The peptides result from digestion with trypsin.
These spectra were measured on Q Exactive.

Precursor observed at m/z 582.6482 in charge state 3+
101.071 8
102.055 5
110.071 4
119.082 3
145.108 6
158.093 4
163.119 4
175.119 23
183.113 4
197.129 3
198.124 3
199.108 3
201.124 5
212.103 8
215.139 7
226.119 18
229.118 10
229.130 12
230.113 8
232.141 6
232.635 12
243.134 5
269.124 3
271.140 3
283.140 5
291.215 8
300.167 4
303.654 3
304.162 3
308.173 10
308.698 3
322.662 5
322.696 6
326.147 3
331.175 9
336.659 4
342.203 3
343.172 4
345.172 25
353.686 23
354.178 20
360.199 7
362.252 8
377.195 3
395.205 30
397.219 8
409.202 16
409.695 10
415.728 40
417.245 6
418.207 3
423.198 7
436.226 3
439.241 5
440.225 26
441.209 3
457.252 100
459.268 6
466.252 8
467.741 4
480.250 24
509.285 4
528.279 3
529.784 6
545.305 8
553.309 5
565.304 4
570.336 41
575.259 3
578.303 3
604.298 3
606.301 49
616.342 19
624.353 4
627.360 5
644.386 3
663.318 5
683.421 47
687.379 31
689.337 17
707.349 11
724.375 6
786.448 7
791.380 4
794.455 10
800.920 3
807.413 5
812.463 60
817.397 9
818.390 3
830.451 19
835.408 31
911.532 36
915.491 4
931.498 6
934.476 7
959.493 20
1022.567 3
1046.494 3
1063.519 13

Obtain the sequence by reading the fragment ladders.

The precursor is at m/z 582.6482, its charge is 3+, and its neutral mass is 1744.923 Da.

y ladder (C-terminus first), start = water + proton (19.018):
y1 175.119: +156.101 = R
y2 232.141: +57.022 = G
y3 360.199: +128.058 = Q
y4 457.252: +97.053 = P
y5 570.336: +113.084 = L/I
y6 683.421: +113.085 = L/I
y7 812.463: +129.042 = E
y8 911.532: +99.069 = V
Subtracting the last y ion from MH+: 834.40 = a stretch of undetermined residues

b ladder, read from the N-terminal end, beginning with a proton (1.007):
b1 308.173: +307.166 = Y with the terminal +144.10
b2 395.205: +87.032 = S
b4 606.301: +211.096 = possibly N + P
b5 707.349: +101.048 = T
b6 835.408: +128.059 = Q
b7 934.476: +99.068 = V
b8 1063.519: +129.043 = E

Reading, N- to C-terminus: (+144.10)-YS[211.096]TQVELLPQGR (unresolved stretches are given as masses). Mass does not tell L from I, so L stands for either.

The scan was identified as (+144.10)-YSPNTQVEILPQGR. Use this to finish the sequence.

PN weighs 211.096, for the gap of 211.096.
Its calculated mass is 1744.923 Da, and the precursor gives 1744.923.

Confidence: very high
Annotated peaks: 175.12: y1; 232.14: y2; 360.20: y3; 457.25: y4; 229.13: y4(2+); 570.34: y5; 683.42: y6; 812.46: y7; 911.53: y8; 308.17: b1; 395.21: b2; 606.30: b4; 707.35: b5; 835.41: b6; 934.48: b7; 1063.52: b8; 158.09: y1-NH3; 343.17: y3-NH3; 439.24: y4-H2O; 440.23: y4-NH3; 553.31: y5-NH3; 794.46: y7-H2O; 1022.57: y9-NH3; 377.20: b2-H2O; 689.34: b5-H2O; 817.40: b6-H2O; 1046.49: b8-NH3; 578.30: a4; 807.41: a6; 198.12: int(PQ-CO); 201.12: int(VE-CO); 212.10: int(PN); 215.14: int(EI-CO); 226.12: int(PQ); 229.12: int(VE); 230.11: int(TQ); 243.13: int(EI); 283.14: int(PQG); 342.20: int(VEI); 441.21: int(PNTQ); 101.07: Q immonium; 102.06: E immonium; 145.11: whole tag